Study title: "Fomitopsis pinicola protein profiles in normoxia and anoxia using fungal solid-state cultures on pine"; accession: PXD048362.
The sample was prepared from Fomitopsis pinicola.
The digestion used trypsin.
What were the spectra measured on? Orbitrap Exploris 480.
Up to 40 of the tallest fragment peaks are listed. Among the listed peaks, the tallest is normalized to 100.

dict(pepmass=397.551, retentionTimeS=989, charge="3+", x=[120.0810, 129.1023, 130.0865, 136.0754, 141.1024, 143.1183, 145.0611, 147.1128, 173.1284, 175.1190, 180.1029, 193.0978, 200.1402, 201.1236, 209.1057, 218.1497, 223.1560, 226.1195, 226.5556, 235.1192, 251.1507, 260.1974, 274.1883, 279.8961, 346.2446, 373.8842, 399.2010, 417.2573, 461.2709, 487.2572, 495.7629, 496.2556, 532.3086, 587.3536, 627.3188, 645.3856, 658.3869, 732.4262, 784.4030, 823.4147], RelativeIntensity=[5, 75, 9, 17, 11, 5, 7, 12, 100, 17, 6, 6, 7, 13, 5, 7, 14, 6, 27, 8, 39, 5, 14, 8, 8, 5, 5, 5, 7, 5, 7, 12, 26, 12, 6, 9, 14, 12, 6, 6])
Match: SLGSNSLADKAK [high]
Molecular formula: C49H87N15O19
Calculated mass: 1189.6303 Da
Matched intensity: 52%
Cleavages seen: 8 of 11
Residues the ladder does not order: S1-L2, G3-N5
Ion assignments:
147.1128,y1
218.1497,y2
346.2446,y3
461.2709,y4
532.3086,y5
645.3856,y6
732.4262,y7
495.7629,y10^2
201.1236,b2
129.1023,y1-18
130.0865,y1-17
200.1402,y2-18
173.1284,a2